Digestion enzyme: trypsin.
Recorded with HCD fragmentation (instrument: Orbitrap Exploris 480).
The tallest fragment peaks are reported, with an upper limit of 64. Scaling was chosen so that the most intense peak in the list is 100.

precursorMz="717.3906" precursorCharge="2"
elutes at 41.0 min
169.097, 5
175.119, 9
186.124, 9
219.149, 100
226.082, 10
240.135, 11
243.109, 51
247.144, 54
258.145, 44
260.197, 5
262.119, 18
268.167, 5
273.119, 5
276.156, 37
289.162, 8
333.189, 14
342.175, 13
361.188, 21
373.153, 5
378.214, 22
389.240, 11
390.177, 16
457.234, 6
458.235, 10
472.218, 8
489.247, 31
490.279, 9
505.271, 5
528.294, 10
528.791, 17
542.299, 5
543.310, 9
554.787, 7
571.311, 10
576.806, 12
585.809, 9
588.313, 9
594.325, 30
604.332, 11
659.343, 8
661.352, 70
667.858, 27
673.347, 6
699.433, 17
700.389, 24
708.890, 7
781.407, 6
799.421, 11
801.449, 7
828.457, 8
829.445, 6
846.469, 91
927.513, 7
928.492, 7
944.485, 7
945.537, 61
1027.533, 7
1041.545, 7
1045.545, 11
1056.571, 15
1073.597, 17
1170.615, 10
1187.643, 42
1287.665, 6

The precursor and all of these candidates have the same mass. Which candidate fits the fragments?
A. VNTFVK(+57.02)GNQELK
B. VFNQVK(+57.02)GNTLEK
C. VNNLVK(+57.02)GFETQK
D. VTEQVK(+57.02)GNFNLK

VFNQVK(+57.02)GNTLEK, labeled B. Matching the b and y ions to the spectrum gives 5 for A, 16 for B, 3 for C and 5 for D.

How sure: fairly confident, 90%
Annotation:
* 219.15 = a2
* 846.47 = y7
* 661.35 = y6
* 945.54 = y8
* 247.14 = b2
* 243.11 = int NQ
* 258.15 = y2-H2O
* 1187.64 = y10
* 276.16 = y2
* 489.25 = b4
* 594.33 = y10^2
* 667.86 = y11^2
* 378.21 = b6-H2O^2
* 361.19 = b3
* 262.12 = int FN
* 528.79 = y9-NH3^2
* 1073.60 = y9
* 390.18 = int FNQ
* 1056.57 = y9-NH3
* 333.19 = a3
* 342.18 = int NQV
* 389.24 = y3
* 1045.55 = b9
* 604.33 = y5
* 458.24 = int K(+57.02)GNT
* 1170.62 = y10-NH3
* 528.29 = y9-H2O^2
* 588.31 = b5
* 585.81 = y10-NH3^2
* 828.46 = y7-H2O
* 659.34 = y11-NH3^2
* 472.22 = b4-NH3
* 1027.53 = b9-H2O
* 829.45 = y7-NH3
* 1287.67 = b11
* 273.12 = int GNT